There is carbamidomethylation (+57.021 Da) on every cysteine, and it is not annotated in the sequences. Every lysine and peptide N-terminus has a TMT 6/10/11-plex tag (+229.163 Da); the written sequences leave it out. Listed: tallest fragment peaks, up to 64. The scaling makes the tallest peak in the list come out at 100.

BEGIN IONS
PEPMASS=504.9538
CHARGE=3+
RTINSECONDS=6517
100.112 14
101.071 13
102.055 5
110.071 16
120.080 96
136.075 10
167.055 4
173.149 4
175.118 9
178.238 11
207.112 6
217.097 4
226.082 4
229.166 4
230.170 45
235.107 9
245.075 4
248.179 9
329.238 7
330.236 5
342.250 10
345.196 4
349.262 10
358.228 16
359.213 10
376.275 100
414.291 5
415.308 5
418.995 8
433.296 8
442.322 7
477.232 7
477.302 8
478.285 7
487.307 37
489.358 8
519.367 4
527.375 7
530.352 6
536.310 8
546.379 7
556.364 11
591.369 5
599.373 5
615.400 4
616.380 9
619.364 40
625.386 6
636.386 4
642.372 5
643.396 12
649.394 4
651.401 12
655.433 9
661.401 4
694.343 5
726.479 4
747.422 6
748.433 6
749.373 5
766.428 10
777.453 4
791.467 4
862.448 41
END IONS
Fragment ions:
y1	376.275
y3	651.401
y4	766.428
b1	359.213
b3	619.364
b4	747.422
b5	862.448
y2-NH3	487.307
a2	478.285
a3	591.369
Imm-Q	101.071
Imm-E	102.055
Imm-F	120.080
intact tag	230.170
Candidate: EFIQDFQK, fairly high, 95%
Chemical formula: C65[13C]8H111N13[15N]2O19
Monoisotopic mass: 1511.8390 Da
Bond coverage: 5 of 7
Organism: Felis catus
Order not shown by the fragments: F2-I3, F6-Q7

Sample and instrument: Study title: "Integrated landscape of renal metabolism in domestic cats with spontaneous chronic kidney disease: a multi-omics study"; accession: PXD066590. The origin of the sample is Felis catus. Enzymatic digestion was performed using trypsin. The mass spectrometer used for acquisition was Orbitrap Fusion Lumos.